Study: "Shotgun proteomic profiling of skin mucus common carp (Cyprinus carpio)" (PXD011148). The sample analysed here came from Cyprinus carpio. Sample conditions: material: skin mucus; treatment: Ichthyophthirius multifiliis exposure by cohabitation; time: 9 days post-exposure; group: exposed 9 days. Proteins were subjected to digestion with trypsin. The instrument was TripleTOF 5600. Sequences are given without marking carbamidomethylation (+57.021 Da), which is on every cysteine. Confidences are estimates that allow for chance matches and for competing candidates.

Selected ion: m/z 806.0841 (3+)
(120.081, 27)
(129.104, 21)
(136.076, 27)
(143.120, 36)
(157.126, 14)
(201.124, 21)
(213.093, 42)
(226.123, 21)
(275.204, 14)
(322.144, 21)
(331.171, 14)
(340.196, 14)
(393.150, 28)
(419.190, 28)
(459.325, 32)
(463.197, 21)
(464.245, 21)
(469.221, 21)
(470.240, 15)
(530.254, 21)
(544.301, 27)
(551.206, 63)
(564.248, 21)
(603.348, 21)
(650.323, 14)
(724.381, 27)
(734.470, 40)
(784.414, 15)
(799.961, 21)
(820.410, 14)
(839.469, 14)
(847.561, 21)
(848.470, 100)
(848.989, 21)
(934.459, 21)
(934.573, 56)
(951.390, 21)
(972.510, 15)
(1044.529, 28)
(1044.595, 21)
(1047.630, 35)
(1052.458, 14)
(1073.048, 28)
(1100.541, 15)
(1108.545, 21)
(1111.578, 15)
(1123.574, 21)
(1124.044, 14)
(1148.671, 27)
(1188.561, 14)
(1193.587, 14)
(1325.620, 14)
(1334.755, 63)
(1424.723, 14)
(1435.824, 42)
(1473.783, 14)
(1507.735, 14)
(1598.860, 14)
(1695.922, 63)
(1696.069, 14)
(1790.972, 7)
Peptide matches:
1. AVTGYNDPYTGETISLFQALKK (prob. 99%)
Modified residues: none | Molecular formula: C110H170N26O35 | Theoretical neutral mass: 2415.2322 Da | Precursor mass error: -0.7 ppm | Intensity explained: 43% | Bonds covered: 11 of 21 | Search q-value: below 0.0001 | Neutral mass: 2415.230 Da | Residues the ladder does not order: A1-V2, Y5-D7, G11-I14, S15-L16, F17-Q18, A19-L20
Assigned peaks: F immonium at 120.081; Y immonium at 136.076; a2 at 143.120; int(VT) at 201.124; y2 at 275.204; int(PYTG) at 419.190; y4 at 459.325; y6 at 734.470; y15-H2O^2+ at 839.469; y15^2+ at 848.470; y8 at 934.573; y18^2+ at 1044.529; y19^2+ at 1073.048; y20^2+ at 1123.574; y12 at 1334.755; y13 at 1435.824; y14 at 1598.860; y15 at 1695.922